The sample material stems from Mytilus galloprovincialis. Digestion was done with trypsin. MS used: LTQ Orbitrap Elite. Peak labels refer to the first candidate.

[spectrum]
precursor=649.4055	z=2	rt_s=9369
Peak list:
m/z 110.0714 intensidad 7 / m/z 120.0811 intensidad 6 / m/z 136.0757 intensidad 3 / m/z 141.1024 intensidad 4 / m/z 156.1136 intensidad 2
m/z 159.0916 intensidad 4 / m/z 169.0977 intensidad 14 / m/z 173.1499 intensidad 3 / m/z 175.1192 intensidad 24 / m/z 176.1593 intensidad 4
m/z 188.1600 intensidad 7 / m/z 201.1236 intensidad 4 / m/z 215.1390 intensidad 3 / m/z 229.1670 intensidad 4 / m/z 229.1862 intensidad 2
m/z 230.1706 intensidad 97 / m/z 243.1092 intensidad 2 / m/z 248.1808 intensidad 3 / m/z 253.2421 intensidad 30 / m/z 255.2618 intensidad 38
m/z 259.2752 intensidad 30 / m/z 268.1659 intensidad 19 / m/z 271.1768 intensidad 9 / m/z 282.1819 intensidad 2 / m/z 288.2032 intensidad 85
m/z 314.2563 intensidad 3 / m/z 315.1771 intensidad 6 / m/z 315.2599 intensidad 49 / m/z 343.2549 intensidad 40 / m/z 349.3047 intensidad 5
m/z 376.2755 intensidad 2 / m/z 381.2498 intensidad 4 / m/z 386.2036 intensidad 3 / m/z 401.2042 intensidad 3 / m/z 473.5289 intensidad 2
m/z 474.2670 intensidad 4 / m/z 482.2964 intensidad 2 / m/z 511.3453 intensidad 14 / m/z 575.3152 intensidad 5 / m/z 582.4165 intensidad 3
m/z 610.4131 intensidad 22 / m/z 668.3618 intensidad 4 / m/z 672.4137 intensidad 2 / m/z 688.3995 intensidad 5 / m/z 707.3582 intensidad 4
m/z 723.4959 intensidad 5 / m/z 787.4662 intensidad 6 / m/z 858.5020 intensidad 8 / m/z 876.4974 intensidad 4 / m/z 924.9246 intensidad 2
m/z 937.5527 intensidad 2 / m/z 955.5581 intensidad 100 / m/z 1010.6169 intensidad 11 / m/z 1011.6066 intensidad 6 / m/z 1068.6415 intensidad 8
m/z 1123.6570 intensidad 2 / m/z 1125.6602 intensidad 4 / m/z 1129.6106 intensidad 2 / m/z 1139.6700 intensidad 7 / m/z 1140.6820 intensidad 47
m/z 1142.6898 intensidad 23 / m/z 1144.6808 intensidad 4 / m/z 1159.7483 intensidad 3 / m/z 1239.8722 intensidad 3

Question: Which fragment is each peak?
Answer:
175.12: y1
288.20: y2
474.27: y4
575.32: y5
688.40: y6
787.47: y7
858.50: y8
955.56: y9
343.25: b1
511.35: b3
610.41: b4
723.50: b5
1010.62: b8
271.18: y2-17
386.20: y3-17
937.55: y9-18
315.26: a1
582.42: a4
141.10: PA-28 internal
169.10: PA internal
215.14: LT internal
268.17: PAV internal
381.25: PAVL internal
401.20: LTAD internal
482.30: PAVLT internal
230.17: whole tag

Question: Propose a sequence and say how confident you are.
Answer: (tmt)-LPAVLTADLR, high

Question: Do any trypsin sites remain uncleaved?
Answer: Zero missed sites.

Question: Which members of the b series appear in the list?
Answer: b1, b3, b4, b5 and b8.